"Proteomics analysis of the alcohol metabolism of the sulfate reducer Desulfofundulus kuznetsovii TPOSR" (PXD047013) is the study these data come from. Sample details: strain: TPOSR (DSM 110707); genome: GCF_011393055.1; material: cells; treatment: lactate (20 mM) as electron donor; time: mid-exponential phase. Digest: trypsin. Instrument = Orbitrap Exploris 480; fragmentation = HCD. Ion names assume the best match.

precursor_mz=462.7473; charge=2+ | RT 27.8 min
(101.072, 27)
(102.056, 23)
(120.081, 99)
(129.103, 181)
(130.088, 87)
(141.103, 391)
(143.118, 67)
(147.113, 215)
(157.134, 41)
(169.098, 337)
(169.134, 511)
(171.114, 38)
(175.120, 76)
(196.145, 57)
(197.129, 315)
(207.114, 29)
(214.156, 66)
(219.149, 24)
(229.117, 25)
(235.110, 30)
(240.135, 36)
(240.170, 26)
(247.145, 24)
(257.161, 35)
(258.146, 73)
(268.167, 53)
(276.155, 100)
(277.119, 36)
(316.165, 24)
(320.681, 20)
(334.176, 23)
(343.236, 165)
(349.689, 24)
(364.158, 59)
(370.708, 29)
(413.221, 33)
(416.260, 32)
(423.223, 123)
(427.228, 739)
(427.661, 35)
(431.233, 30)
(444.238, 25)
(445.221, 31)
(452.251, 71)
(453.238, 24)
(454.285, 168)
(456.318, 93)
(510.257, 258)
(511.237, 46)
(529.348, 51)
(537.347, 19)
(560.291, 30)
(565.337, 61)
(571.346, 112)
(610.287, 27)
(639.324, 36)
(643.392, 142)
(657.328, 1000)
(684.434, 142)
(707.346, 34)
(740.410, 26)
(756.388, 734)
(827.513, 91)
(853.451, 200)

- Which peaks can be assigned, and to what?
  {"y1": 147.113, "y2": 276.155, "y3": 423.223, "y4": 510.257, "y5": 657.328, "y6": 756.388, "y7": 853.451, "y7^2+": 427.228, "b2": 169.098, "b3": 268.167, "y1-H2O": 129.103, "y1-NH3": 130.088, "y2-H2O": 258.146, "a2": 141.103, "a3": 240.170, "internal-PV-CO": 169.134, "internal-PV": 197.129, "internal-FS-CO": 207.114, "internal-VF-CO": 219.149, "internal-FS": 235.110, "internal-VF": 247.145, "internal-FE": 277.119, "internal-VFS-H2O": 316.165, "internal-VFS": 334.176, "internal-PVFS": 431.233, "internal-PVFSFE": 707.346, "E immonium": 102.056, "F immonium": 120.081}

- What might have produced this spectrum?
  APVFSFEK
Estimated probability: 99%

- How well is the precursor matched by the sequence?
  Taking 462.7449 as the calculated m/z, the error equals +5.2 ppm.

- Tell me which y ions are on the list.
  y1, y2, y3, y4, y5, y6 and y7.

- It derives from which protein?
  Carbamoyl phosphate synthase large chain (carB, A0A1M6J1Q2, Desulfofundulus thermosubterraneus), residues 887 to 894.